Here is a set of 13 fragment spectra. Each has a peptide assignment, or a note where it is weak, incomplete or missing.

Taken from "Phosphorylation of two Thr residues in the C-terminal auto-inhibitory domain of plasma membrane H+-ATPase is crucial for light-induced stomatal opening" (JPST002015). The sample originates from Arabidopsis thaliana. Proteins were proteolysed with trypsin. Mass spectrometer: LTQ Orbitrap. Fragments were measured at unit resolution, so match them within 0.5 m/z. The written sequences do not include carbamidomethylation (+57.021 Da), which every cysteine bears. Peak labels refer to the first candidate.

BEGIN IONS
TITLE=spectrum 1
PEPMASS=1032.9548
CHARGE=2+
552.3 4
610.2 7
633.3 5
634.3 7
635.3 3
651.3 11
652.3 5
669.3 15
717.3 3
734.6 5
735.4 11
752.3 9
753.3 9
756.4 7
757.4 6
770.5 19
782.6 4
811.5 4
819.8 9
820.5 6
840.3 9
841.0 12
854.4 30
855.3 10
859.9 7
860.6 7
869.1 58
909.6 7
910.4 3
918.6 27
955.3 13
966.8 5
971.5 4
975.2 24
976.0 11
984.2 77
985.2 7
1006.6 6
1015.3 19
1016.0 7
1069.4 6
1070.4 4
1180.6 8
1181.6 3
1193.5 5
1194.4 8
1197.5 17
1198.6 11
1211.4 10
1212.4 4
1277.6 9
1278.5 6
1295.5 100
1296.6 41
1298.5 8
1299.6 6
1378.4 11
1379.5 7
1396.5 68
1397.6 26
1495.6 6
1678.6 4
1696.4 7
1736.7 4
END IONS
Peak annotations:
* 610.2 = y(6)
* 854.4 = y(8)
* 955.3 = y(9)
* 1069.4 = y(10)
* 1295.5 = y(12)
* 1396.5 = y(13)
* 840.3 = y(16)^2
* 1736.7 = y(17)
* 869.1 = y(17)^2
* 918.6 = y(18)^2
* 669.3 = b(7)
* 770.5 = b(8)
* 1211.4 = b(12)
* 756.4 = y(8)-98
* 971.5 = y(10)-98
* 1180.6 = y(11)-18
* 1197.5 = y(12)-98
* 1277.6 = y(12)-18
* 1298.5 = y(13)-98
* 1378.4 = y(13)-18
* 819.8 = y(17)-98^2
* 552.3 = b(6)-18
* 651.3 = b(7)-18
* 752.3 = b(8)-18
* 753.3 = b(8)-17
* 1193.5 = b(12)-18
* 1194.4 = b(12)-17
* 984.2 = p-98^2
* 855.3 = y(8) 13C
* 1070.4 = y(10) 13C
* 1212.4 = b(12) 13C
* 1296.6 = y(12) 13C
* 1299.6 = y(13)-98 13C
Rank 1: NDVGPSVTPENTPFGGGS(ph)PR
Match probability: 99%

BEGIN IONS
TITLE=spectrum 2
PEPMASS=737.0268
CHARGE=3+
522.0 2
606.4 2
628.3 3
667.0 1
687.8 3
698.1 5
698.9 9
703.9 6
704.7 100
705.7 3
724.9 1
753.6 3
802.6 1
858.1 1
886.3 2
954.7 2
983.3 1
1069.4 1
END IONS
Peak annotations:
* 606.4 = b(5)
* 628.3 = y(6)-98
* 886.3 = y(16)-98^2
* 954.7 = b(17)-98^2
* 704.7 = p-98^3
Rank 1: LVQHQPTQHPTSEELS(ph)IGK
Match probability: 50%
Also possible: LVQHQPTQHPTS(ph)EELSIGK 25%; LVQHQPTQHPT(ph)SEELSIGK 10%
These differ only in where the modification sits.

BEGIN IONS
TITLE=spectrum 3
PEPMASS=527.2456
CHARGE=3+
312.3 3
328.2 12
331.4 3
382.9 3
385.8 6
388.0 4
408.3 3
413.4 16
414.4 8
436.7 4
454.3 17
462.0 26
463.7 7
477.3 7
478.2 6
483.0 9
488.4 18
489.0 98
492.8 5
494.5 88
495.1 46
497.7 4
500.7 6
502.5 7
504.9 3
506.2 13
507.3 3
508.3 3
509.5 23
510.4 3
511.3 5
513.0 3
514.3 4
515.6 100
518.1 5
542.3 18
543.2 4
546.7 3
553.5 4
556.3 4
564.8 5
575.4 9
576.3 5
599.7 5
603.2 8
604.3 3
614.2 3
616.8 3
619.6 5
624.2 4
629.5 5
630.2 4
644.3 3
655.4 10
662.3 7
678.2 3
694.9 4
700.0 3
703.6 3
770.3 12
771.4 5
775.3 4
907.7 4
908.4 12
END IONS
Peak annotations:
* 312.3 = y(2)
* 413.4 = y(3)
* 542.3 = y(4)
* 655.4 = y(5)
* 328.2 = y(5)^2
* 770.3 = y(6)
* 908.4 = b(8)-17
* 454.3 = b(8)-18^2
* 575.4 = b(10)-18^2
* 494.5 = p-98^3
* 543.2 = y(4) 13C
* 771.4 = y(6) 13C
Rank 1: QRSGS(ph)TLDLETHR
Match probability: 55%
Also possible: QRS(ph)GSTLDLETHR 35%
These differ only in where the modification sits.

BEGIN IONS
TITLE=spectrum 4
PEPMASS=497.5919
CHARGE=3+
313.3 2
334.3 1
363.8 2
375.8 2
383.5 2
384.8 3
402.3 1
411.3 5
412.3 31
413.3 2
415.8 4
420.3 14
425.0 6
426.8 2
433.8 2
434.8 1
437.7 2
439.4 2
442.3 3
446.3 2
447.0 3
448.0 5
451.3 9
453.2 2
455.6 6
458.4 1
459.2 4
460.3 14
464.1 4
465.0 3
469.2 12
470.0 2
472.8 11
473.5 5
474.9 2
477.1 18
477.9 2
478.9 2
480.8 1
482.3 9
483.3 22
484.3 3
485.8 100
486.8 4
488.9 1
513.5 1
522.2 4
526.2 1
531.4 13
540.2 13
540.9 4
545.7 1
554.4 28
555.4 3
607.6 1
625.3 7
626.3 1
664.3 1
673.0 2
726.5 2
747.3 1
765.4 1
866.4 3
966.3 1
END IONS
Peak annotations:
* 412.3 = y(4)
* 483.3 = y(5)
* 554.4 = y(6)
* 726.5 = y(8)
* 363.8 = y(8)^2
* 866.4 = b(8)
* 469.2 = b(9)^2
* 673.0 = b(14)^2
* 384.8 = b(8)-98^2
* 420.3 = b(9)-98^2
* 531.4 = b(11)-18^2
* 460.3 = b(9)-18^2 or y(14)^3
* 540.2 = b(11)^2 or b(12)-98^2
* 413.3 = y(4) 13C
* 555.4 = y(6) 13C
Rank 1: IKSPS(ph)ATTAAAPPAK
Match probability: 50%
Also possible: IKS(ph)PSATTAAAPPAK 45%
These differ only in where the modification sits.

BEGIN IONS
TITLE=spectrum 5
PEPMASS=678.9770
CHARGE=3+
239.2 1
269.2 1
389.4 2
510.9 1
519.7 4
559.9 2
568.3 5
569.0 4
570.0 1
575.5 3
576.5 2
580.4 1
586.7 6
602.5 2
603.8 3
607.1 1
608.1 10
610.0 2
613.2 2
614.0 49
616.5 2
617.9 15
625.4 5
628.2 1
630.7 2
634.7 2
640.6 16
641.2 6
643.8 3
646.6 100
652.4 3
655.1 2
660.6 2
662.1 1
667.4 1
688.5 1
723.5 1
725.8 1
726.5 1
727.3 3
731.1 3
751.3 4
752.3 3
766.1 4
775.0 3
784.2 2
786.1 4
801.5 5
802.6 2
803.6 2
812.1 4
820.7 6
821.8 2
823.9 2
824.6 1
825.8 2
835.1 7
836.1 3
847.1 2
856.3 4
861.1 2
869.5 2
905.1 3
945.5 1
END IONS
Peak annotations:
* 389.4 = y(3)
* 575.5 = y(5)
* 801.5 = y(7)
* 643.8 = y(11)^2
* 751.3 = y(14)^2
* 835.1 = y(15)^2
* 568.3 = b(10)^2
* 617.9 = b(11)^2
* 786.1 = y(15)-98^2
* 869.5 = y(16)-98^2
* 905.1 = y(17)-98^2
* 569.0 = b(11)-98^2
* 625.4 = b(12)-98^2
* 775.0 = b(15)-98^2
* 646.6 = p-98^3
* 802.6 = y(7) 13C
Rank 1: KAS(ph)S(ph)GSADRDVILADLEK
Match probability: 80%
Also possible: KAS(ph)SGS(ph)ADRDVILADLEK 15%
These differ only in where the modification sits.

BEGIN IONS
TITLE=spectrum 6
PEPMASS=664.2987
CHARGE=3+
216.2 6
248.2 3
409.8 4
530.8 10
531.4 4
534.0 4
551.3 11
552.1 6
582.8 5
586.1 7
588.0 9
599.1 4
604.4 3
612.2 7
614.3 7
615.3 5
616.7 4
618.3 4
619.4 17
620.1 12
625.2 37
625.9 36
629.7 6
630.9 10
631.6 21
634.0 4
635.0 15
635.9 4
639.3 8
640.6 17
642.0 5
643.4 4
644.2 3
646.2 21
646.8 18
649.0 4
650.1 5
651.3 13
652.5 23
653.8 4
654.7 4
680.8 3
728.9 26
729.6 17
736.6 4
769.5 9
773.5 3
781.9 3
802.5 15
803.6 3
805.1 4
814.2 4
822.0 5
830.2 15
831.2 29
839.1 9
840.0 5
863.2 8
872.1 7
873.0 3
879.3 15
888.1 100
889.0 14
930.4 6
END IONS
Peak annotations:
* 551.3 = y(10)^2
* 728.9 = y(13)^2
* 802.5 = y(14)^2
* 831.2 = y(15)^2
* 534.0 = b(5)
* 781.9 = y(15)-98^2
* 635.0 = b(6) or y(17)^3
* 888.1 = y(16)^2 or b(9)-98
Rank 1: SQNGFTS(ph)SPADDVKVETK picked at isotope +1
Match probability: 90%

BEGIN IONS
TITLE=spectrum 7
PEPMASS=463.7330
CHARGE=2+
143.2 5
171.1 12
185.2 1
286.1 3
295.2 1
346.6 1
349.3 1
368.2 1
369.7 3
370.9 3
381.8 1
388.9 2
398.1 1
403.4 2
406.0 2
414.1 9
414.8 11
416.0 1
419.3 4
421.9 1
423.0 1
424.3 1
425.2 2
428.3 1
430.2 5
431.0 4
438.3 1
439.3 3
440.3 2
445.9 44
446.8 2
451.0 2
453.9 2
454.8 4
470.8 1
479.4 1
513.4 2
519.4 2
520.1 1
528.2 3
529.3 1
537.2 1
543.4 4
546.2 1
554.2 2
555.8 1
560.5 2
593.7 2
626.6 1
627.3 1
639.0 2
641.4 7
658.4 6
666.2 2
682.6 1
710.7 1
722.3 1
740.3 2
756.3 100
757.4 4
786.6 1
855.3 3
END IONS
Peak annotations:
* 528.2 = y(4)
* 641.4 = y(5)
* 756.3 = y(6)
* 855.3 = y(7)
* 171.1 = b(2)
* 286.1 = b(3)
* 430.2 = y(4)-98
* 543.4 = y(5)-98
* 658.4 = y(6)-98
* 143.2 = a(2)
* 414.8 = p-98^2
* 454.8 = p-18^2
* 529.3 = y(4) 13C
Rank 1: AVDIS(ph)TIK
Match probability: 45%
Also possible: AVDIST(ph)IK 40%
These differ only in where the modification sits.

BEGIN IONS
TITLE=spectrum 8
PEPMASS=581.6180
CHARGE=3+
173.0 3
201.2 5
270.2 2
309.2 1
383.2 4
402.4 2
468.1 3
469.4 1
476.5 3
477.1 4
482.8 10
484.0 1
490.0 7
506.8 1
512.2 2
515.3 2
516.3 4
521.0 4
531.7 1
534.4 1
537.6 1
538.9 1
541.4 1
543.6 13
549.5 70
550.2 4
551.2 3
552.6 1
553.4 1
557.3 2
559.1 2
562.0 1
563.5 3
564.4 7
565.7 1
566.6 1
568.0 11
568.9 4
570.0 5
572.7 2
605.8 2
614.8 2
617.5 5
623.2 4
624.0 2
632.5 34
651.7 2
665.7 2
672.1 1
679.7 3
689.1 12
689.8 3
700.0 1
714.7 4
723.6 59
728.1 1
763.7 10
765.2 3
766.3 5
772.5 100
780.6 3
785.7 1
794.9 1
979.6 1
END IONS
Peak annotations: -
Rank 1: not identified

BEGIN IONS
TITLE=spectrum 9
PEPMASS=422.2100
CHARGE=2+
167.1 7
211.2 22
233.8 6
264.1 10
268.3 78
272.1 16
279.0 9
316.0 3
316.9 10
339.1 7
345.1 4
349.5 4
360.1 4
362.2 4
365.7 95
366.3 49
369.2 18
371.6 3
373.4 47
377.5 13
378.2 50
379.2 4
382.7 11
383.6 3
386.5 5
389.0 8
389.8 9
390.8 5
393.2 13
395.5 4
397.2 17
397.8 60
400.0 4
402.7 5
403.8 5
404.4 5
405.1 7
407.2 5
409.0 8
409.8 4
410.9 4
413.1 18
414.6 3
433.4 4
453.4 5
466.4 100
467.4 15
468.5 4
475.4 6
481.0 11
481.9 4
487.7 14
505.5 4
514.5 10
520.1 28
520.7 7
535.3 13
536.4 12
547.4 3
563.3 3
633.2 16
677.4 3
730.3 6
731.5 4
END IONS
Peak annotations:
* 272.1 = y(2)
* 369.2 = y(3)
* 466.4 = y(4)
* 633.2 = y(5)
* 730.3 = y(6)
* 365.7 = y(6)^2
* 211.2 = b(2)
* 378.2 = b(3)
* 475.4 = b(4)
* 535.3 = y(5)-98
* 268.3 = y(5)-98^2
* 360.1 = b(3)-18
* 373.4 = p-98^2
* 413.1 = p-18^2
* 379.2 = b(3) 13C
* 467.4 = y(4) 13C
Rank 1: LPS(ph)PPPR
Match probability: 75%

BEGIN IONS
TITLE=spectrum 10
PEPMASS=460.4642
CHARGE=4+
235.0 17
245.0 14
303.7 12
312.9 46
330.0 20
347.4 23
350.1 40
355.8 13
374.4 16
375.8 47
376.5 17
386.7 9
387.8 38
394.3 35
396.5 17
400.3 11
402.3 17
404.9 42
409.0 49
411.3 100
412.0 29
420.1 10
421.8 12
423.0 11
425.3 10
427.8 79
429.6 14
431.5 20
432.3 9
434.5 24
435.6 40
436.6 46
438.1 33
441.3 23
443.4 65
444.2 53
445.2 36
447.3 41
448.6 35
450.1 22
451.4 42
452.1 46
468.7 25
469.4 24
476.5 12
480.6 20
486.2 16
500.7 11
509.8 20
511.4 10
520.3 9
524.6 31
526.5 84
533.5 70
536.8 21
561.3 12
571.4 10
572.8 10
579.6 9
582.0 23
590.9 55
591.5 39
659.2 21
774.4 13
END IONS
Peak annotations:
* 411.3 = y(7)^2
* 468.7 = y(8)^2
* 533.5 = y(9)^2
* 590.9 = y(10)^2
* 394.3 = y(10)^3
* 526.5 = y(13)^3
* 400.3 = b(3)
* 659.2 = b(5)
* 774.4 = b(6)
* 387.8 = b(6)^2
* 452.1 = b(7)^2
* 509.8 = b(8)^2
Rank 1: DFHMQDEDAGRPHRK
Match probability: 98%

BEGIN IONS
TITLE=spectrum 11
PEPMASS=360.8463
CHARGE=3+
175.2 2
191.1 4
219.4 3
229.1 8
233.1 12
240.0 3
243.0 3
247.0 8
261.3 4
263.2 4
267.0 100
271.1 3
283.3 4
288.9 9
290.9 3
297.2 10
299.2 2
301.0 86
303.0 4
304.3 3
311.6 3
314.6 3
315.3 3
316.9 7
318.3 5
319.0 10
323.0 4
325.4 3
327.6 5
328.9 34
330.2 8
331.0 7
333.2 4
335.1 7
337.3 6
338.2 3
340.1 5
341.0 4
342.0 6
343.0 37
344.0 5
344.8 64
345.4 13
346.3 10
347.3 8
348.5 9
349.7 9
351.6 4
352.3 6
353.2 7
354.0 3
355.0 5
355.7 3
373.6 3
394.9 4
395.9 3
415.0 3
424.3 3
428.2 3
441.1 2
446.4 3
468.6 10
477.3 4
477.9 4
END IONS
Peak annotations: -
Rank 1: unidentified

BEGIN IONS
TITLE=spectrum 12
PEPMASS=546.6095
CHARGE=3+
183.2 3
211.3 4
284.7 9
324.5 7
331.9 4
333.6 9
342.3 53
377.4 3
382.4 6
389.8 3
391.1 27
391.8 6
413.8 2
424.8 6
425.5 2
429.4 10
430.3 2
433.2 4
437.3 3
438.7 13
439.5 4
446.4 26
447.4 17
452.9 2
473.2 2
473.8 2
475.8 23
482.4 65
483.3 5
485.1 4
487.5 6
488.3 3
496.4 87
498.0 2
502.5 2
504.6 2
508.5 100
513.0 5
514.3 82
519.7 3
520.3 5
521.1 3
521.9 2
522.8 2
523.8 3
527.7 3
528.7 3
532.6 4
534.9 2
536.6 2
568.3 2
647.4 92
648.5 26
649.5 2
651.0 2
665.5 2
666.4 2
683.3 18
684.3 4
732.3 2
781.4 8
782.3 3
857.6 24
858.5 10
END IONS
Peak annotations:
* 437.3 = y(3)
* 647.4 = y(5)
* 857.6 = y(7)
* 429.4 = y(7)^2
* 513.0 = y(8)^2
* 446.4 = y(10)^3
* 508.5 = y(12)^3
* 781.4 = b(6)
* 496.4 = b(8)^2
* 651.0 = b(11)^2
* 475.8 = y(12)-98^3
* 342.3 = b(6)-98^2
* 391.1 = b(6)^2 or b(7)-98^2
* 683.3 = b(6)-98 or b(12)-98^2
* 514.3 = p-98^3
* 648.5 = y(5) 13C
* 782.3 = b(6) 13C
* 858.5 = y(7) 13C
Rank 1: DGERRS(ph)PLPLVYR
Match probability: 75%

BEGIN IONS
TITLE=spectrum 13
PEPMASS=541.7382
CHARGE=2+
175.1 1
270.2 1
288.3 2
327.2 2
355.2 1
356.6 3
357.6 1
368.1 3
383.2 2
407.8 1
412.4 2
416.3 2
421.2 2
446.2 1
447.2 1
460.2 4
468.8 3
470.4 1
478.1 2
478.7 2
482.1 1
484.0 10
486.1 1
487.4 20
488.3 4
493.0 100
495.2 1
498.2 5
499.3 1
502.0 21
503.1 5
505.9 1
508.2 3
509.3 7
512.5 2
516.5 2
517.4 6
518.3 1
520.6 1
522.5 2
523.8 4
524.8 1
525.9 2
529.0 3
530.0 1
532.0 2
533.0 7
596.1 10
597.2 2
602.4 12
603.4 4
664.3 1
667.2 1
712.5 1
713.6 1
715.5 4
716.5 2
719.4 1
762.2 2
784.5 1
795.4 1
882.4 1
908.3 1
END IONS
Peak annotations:
* 715.5 = y(5)
* 368.1 = b(3)
* 470.4 = y(4)-98
* 493.0 = p-98^2
* 716.5 = y(5) 13C
Rank 1: SLS(ph)FS(ph)LIR
Match probability: 65%
Also possible: S(ph)LSFS(ph)LIR 5%
These differ only in where the modification sits.